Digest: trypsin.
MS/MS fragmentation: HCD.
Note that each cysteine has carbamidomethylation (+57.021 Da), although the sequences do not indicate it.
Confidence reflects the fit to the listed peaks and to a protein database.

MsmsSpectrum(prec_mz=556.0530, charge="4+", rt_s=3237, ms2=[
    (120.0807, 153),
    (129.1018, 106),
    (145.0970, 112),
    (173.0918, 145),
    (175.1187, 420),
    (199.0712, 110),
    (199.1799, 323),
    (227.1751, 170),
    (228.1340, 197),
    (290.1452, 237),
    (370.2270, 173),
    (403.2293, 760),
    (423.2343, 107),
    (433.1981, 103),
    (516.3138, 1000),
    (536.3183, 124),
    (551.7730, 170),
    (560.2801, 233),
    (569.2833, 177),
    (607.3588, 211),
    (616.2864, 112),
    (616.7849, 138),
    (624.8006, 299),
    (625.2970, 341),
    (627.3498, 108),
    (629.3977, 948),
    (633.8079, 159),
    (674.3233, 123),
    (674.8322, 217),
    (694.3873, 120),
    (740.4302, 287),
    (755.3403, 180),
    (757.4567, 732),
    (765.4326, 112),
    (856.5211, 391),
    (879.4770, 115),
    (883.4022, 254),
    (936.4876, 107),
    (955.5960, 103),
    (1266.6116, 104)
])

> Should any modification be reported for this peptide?
No.

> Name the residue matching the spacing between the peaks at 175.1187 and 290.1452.
The residue mass of aspartate (D) is 115.0269, which matches the gap of 115.0265.

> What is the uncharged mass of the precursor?
2220.183 Da, where the mass equals 4 times (m/z − 1.00728).

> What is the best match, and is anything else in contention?
TALHLASANGNSEVVQLLLDR
ID confidence: 99%
Could also be: none in contention

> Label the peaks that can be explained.
145.0970 (a2); 173.0918 (b2); 175.1187 (y1); 199.1799 (LL-28 internal); 227.1751 (LL internal); 228.1340 (VQ internal); 290.1452 (y2); 370.2270 (y6-18^2+); 403.2293 (y3); 423.2343 (b4); 516.3138 (y4); 536.3183 (b5); 560.2801 (b12-18^2+); 569.2833 (b12^2+); 607.3588 (b6); 624.8006 (b13-18^2+); 625.2970 (b13-17^2+); 629.3977 (y5); 633.8079 (b13^2+); 674.8322 (b14-17^2+); 694.3873 (b7); 740.4302 (y6-17); 757.4567 (y6); 856.5211 (y7); 936.4876 (b10); 955.5960 (y8); 1266.6116 (b13)